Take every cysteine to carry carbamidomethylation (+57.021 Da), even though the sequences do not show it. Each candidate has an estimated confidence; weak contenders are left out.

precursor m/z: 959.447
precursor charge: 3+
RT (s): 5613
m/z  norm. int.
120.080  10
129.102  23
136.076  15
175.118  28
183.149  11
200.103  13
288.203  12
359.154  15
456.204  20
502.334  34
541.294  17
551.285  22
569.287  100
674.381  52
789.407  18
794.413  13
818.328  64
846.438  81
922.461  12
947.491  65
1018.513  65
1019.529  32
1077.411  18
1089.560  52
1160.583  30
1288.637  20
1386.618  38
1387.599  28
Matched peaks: y1+ 175.12, y2+ 288.20, y4+ 502.33, y6+ 674.38, y7+ 789.41, y8+ 846.44, y9+ 947.49, y10+ 1018.51, y11+ 1089.56, y12+ 1160.58, y14+ 1288.64, b4+ 359.15, b5+ 456.20, b6+ 569.29, b9+ 794.41, b11+ 922.46, b15+ 1386.62, b6-H2O+ 551.29, a2+ 129.10, a6+ 541.29, int(AGA) 200.10, imm. Y 136.08
Top hit: VGDSPIPGAGAYADDMAGAAAATGDGDTLLR (99%)
PTMs: none
Calculated monoisotopic mass: 2875.3294 Da
Backbone bonds with an ion: 17 of 30
From protein: N(4)-(Beta-N-acetylglucosaminyl)-L-asparaginase (Aga, P30919)
Residues: 234-264
Measured neutral mass: 2875.319 Da
Residues whose order the peaks leave open: V1-S4, P7-A9, G10-A11, Y12-D15, M16-A17, G18-A19, G26-D27, T28-L29

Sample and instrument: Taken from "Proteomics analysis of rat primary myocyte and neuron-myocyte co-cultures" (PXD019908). The sample derives from Rattus norvegicus. The study asks how sympathetic neurons affect cardiomyocyte network dynamics and conduction, using neonatal rat cardiomyocyte monocultures and sympathetic stellate neuron–cardiomyocyte co-cultures. Label-free proteomics compared co-cultures with myocyte monocultures. Only the co-culture runs are in this set. Proteins were subjected to digestion with trypsin. Spectrometer: Q Exactive.